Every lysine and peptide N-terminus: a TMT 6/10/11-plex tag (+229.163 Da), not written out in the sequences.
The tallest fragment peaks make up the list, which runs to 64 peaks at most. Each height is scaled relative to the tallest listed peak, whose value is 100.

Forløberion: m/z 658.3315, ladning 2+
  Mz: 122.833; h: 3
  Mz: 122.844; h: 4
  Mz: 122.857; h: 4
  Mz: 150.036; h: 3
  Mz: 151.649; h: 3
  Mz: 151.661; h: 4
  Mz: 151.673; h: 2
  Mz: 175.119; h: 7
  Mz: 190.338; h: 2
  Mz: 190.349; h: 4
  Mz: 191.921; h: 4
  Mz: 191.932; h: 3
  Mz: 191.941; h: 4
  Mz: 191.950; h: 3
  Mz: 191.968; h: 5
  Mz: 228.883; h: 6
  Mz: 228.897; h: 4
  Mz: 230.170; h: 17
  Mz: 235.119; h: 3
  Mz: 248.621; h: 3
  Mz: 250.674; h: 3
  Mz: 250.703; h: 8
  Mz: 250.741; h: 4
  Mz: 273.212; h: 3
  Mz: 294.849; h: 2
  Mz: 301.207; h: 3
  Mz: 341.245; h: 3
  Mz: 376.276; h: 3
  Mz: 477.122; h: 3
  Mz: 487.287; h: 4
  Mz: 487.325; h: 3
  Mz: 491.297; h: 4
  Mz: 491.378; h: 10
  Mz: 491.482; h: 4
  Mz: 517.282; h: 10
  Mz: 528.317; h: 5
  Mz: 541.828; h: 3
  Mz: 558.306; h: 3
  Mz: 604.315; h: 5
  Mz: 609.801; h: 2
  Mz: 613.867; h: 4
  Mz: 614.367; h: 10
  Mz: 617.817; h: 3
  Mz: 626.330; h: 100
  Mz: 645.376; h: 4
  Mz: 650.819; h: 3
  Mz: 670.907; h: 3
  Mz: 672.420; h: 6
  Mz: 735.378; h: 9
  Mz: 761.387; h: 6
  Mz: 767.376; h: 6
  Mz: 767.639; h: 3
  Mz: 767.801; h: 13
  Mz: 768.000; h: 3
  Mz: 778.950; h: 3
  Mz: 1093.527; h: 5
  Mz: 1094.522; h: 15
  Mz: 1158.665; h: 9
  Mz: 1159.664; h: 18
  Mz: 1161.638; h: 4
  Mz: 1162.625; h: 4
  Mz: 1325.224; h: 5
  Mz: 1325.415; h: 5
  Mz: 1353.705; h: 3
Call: ATDSYLNM(+15.99)R (highly likely)
Chemical formula: C52[13C]4H91N14[15N]O19S; Mass error: +3.3 ppm; Cleavages seen: 5 of 8; Precursor neutral mass: 1314.648 Da
What each peak is: 626.330 (precursor-CH4SO++) | 230.170 (intact tag) | 517.282 (b(3)) | 735.378 (y(6)-CH4SO) | 175.119 (y(1)) | 767.376 (b(5)) | 604.315 (b(4)) | 273.212 (a(1)) | 301.207 (b(1))

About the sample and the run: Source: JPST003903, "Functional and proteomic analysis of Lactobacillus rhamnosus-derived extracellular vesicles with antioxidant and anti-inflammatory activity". Taxonomy: Lacticaseibacillus rhamnosus. Recorded for this sample: strain: BS-Pro-8 (KCTC 15876BP); material: bacterial vesicles (extracellular vesicles and cell-derived vesicles, pooled); method: TMT 6-plex, nano-LC C18, Orbitrap Exploris 480; tmt channels: extracellular vesicles and cell-derived vesicles. Protease: trypsin. Peptides were fragmented with HCD.